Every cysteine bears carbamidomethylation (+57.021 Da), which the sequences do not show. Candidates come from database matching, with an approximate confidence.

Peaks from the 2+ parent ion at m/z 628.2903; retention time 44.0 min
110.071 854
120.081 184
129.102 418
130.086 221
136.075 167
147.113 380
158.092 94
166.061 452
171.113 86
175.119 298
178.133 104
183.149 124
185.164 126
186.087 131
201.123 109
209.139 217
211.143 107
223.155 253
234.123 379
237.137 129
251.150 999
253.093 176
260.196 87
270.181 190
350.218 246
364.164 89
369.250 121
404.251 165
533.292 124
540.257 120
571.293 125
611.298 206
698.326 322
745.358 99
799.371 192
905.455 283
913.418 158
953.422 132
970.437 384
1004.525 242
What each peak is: y1 (175.119), y4 (540.257), y5 (611.298), y6 (698.326), y7 (799.371), y8 (913.418), y9 (970.437), y1-NH3 (158.092), y9-NH3 (953.422), imm Y (136.075)
Candidates:
- GDIGNTSAMYAR (99%)
Molecular formula: C51H82N16O19S | Precursor mass error: -0.2 ppm | Bond coverage: 7 of 11 | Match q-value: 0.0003 | Residues whose order the peaks leave open: G1-I3, M9-A11

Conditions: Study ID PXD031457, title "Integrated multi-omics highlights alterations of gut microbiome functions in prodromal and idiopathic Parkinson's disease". Conditions of this sample: organism: human gut metagenome; material: feces. Peptides were produced with trypsin as the protease. MS used: Q Exactive HF.